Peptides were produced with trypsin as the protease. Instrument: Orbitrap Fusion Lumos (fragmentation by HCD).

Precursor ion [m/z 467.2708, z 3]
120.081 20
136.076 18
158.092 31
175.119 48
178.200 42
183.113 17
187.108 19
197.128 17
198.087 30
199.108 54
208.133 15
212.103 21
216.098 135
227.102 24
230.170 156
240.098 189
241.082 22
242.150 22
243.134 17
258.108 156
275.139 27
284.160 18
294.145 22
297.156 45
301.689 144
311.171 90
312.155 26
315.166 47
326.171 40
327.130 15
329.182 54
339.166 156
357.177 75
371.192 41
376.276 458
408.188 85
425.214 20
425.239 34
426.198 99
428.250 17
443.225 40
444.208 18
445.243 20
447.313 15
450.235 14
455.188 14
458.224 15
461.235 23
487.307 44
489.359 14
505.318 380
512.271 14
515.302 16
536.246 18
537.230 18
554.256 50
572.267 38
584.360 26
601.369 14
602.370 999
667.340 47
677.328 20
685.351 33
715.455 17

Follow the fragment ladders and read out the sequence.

Precursor m/z = 467.2708, charge = 3+, neutral mass = 1398.791 Da.

The y ions, taken from the C-terminus, build up from water plus a proton (19.018):
y1 376.276: +357.258 = K(+229.16)
y2 505.318: +129.042 = E
y3 602.370: +97.052 = P
y4 715.455: +113.085 = L/I
Gap from the last y ion to MH+: 684.34 = a gap that this step does not resolve

b ladder as read from the N-terminus, with a proton (1.007) as the base:
b2 258.108: +257.101 = a gap consistent with A + W, or C(+57.02) + P, or E + Q
b3 357.177: +99.069 = V
b4 444.208: +87.031 = S
b5 572.267: +128.059 = Q
b6 685.351: +113.084 = L/I

Together the steps give [gap 257.101]VSQLLPEK[TMT6plex], with each open stretch written as its mass. Each L may be isoleucine.

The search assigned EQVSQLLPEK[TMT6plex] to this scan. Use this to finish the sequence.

- EQ: calculated 257.101, observed 257.101
Its calculated mass is 1398.792 Da, and the precursor gives 1398.791.

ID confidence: near certain
Labelled peaks:
* 187.108 = int. VS
* 198.087 = int. SQ-H2O
* 199.108 = int. PE-CO
* 216.098 = int. SQ
* 227.102 = int. PE
* 230.170 = cleaved tag
* 240.098 = b2-H2O
* 241.082 = b2-NH3
* 242.150 = int. QL
* 258.108 = b2
* 297.156 = int. QVS-H2O
* 301.689 = y3²⁺
* 315.166 = int. QVS
* 329.182 = a3
* 339.166 = b3-H2O
* 357.177 = b3
* 376.276 = y1
* 426.198 = b4-H2O
* 428.250 = int. VSQL
* 443.225 = int. QVSQ
* 444.208 = b4
* 487.307 = y2-H2O
* 505.318 = y2
* 554.256 = b5-H2O
* 572.267 = b5
* 584.360 = y3-H2O
* 602.370 = y3
* 667.340 = b6-H2O
* 685.351 = b6
* 715.455 = y4